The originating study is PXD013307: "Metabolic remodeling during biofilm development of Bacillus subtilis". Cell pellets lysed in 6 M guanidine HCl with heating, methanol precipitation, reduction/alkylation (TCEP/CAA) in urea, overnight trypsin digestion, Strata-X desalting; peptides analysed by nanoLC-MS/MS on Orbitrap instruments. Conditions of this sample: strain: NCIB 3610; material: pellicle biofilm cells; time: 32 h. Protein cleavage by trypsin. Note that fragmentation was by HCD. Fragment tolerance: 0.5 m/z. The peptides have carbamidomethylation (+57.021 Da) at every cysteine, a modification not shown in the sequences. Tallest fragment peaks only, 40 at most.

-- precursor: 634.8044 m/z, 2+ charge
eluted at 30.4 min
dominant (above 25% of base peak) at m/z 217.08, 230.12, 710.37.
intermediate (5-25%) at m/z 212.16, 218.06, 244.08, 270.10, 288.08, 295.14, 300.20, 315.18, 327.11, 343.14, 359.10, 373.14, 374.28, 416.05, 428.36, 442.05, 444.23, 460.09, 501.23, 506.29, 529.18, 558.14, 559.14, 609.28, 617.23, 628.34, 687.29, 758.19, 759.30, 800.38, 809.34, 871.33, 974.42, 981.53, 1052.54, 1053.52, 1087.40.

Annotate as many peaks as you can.
295.14	y2 +LY
609.28	y5 +KGE
710.37	y6 +T
809.34	y7 +V
981.53	y9 +GD
1052.54	y10 +A
217.08	b2 +TD
288.08	b3 +A
460.09	b5 +GD
559.14	b6 +V
974.42	b10
1087.40	b11 +L
270.10	b3-H2O
327.11	b4-H2O
442.05	b5-H2O
1053.52	y10 13C

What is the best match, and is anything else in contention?
TDAGDVTKGELY
Posterior probability: 0.99

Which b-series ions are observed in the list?
b2, b3, b5, b6, b10 and b11.

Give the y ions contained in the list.
y2, y5, y6, y7, y9 and y10.